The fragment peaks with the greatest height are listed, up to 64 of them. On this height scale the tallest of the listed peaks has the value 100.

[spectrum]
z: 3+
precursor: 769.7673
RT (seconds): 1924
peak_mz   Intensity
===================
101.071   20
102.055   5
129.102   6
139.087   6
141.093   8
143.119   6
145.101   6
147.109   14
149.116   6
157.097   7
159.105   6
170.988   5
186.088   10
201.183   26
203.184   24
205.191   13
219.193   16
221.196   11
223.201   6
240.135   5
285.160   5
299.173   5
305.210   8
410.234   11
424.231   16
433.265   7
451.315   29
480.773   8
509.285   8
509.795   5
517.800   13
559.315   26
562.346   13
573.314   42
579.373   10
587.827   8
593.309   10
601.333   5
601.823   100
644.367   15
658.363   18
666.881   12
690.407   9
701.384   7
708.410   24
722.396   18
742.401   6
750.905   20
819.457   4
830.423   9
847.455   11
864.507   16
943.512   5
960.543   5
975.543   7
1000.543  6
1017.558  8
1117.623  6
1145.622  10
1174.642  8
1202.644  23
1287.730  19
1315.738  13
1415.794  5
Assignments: 101.071: immonium Q, 102.055: immonium E, 129.102: GV-CO internal, 157.097: GV internal, 186.088: GQ internal, 299.173: LGQ internal, 305.210: cleaved tag, 424.231: b4^2, 433.265: b1, 451.315: y1, 480.773: b5^2, 509.285: b6^2, 562.346: y2-NH3, 573.314: b7^2, 579.373: y2, 593.309: b8-NH3^2, 601.823: b8^2, 658.363: b9^2, 690.407: a3, 701.384: b3-NH3, 708.410: y3, 722.396: b10^2, 742.401: b11-NH3^2, 750.905: b11^2, 819.457: a4, 830.423: b4-NH3, 847.455: b4, 864.507: y5, 943.512: b5-NH3, 960.543: b5, 975.543: y6-NH3, 1000.543: b6-NH3, 1017.558: b6, 1117.623: a7, 1145.622: b7, 1174.642: a8, 1202.644: b8, 1287.730: a9, 1315.738: b9
Best candidate: [+304.2054]-QREELGQGLQGVEQK[+304.2054]
Estimated confidence: confident, 99%
PTMs: an iTRAQ 8-plex tag on the N-terminus and an iTRAQ 8-plex tag on K15
Theoretical neutral mass: 2306.2804 Da
Intensity explained: 68%
Backbone bonds with an ion: 12 of 14
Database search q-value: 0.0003
From protein: Cytoskeleton associated protein 4 (CKAP4, A0A452FAH1)
Precursor neutral mass: 2306.280 Da
Residues whose order the peaks leave open: R2-E4

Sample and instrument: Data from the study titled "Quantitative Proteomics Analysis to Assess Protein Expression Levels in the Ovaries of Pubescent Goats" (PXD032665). The sample derives from Capra hircus. Sample details: strain: Anhui white goat; material: ovary; itraq mix: prepubertal and pubertal ovaries. Proteolysis: trypsin. Tandem mass spectra were obtained on Q Exactive HF.